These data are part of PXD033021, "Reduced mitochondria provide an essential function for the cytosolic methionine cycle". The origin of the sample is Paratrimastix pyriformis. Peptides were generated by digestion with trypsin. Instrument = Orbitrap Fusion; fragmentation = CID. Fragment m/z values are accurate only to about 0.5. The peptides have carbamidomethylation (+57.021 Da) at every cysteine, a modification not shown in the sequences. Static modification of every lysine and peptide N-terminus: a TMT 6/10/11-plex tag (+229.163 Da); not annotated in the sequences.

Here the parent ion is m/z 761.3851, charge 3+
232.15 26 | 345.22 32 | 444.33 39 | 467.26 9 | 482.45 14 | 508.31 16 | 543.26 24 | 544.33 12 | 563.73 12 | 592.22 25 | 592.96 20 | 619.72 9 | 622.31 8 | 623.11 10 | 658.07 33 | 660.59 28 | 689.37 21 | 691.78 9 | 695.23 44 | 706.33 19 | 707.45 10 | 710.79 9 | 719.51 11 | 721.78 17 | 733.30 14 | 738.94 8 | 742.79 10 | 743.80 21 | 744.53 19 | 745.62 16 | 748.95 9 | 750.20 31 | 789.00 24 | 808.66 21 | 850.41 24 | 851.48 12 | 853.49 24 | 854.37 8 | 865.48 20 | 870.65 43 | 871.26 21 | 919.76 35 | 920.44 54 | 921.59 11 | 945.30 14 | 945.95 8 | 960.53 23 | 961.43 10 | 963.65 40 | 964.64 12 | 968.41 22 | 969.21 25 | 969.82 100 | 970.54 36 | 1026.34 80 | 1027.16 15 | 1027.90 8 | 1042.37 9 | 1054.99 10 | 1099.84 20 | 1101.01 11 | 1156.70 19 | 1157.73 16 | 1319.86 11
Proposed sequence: YDPSTGIYGMDFYVVLGR
Probability correct: 0.99
Mods: only the fixed ones
Theoretical neutral mass: 2281.1292 Da
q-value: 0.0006
Measured neutral mass: 2281.133 Da
Fragment matches:
- b15++, 969.82
- b16++, 1026.34
- b13++, 870.65
- b7, 963.65
- y4, 444.33
- b14++, 919.76
- b10++, 658.07
- y3, 345.22
- y11++, 660.59
- y2, 232.15
- b9++, 592.22
- y7, 853.49
- y5, 543.26
- b6, 850.41
- b12++, 789.00
- b15-H2O++, 960.53
- y8, 968.41
- y6-NH3, 689.37
- y10, 1156.70
- y6 or b11-H2O++, 706.33
- b2, 508.31
- y10 isotope, 1157.73
- b7 isotope, 964.64
- b6 isotope, 851.48
- b17++, 1054.99
- y17++, 945.95
- y7 isotope, 854.37